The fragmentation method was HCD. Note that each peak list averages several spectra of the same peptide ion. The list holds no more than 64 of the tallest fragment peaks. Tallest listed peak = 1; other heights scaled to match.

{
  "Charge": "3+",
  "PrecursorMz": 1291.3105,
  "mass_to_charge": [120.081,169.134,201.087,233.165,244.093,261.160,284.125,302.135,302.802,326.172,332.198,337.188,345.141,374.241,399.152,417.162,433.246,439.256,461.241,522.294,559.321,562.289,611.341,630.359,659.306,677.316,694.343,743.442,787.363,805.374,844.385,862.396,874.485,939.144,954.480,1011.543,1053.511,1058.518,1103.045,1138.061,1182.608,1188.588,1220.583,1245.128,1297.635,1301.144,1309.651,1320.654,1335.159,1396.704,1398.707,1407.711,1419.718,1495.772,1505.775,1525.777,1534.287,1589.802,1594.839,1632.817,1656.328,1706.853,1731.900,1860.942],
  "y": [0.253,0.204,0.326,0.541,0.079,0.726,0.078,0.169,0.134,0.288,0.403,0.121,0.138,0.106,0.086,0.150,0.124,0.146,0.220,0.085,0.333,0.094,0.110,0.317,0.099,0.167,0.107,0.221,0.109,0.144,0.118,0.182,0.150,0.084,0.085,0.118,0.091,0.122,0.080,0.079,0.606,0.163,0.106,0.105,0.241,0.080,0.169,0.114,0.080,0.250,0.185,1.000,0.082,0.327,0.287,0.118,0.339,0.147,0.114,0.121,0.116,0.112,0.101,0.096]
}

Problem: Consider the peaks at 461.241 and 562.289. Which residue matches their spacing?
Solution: Measured gap 101.048 versus residue mass 101.048: a match to threonine (T).

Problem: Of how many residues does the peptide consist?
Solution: 36 residues.

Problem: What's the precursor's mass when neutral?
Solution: In daltons, 3870.910, from (m/z − 1.00728) × 3.

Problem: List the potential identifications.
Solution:
1) FLAETDQGPVPVEITAVEDEHVVVDGNHMLAGQNLK (high)

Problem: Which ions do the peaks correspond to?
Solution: 120.081 (imm(F)), 201.087 (int. AE), 233.165 (a2), 244.093 (int. DQ), 261.160 (b2), 284.125 (int. AET-18), 302.135 (int. AET), 326.172 (int. PVE), 332.198 (b3), 345.141 (int. TDQ), 374.241 (y3), 417.162 (int. AETD), 433.246 (a4), 439.256 (int. PVEI), 461.241 (b4), 522.294 (int. PVPVE), 559.321 (y5), 562.289 (b5), 611.341 (int. PVEITA), 630.359 (y6), 659.306 (b6-18), 677.316 (b6), 743.442 (y7), 787.363 (b7-18), 805.374 (b7), 844.385 (b8-18), 862.396 (b8), 874.485 (y8), 1011.543 (y9), 1058.518 (b10), 1138.061 (y21^2), 1182.608 (y11), 1188.588 (y22^2), 1245.128 (y23^2), 1297.635 (y12), 1301.144 (y24-17^2), 1309.651 (y24^2), 1396.704 (y13), 1398.707 (y26-18^2), 1407.711 (y26^2), 1495.772 (y14), 1505.775 (y28^2), 1525.777 (y29-17^2), 1534.287 (y29^2), 1589.802 (y30-17^2), 1594.839 (y15), 1731.900 (y16), 1860.942 (y17)

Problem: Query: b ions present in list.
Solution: b2, b3, b4, b5, b6, b7, b8 and b10.

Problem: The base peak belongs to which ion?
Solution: m/z 1407.711 = y26^2; the last 26 residues (PVEITAVEDEHVVVDGNHMLAGQNLK), charge 2+.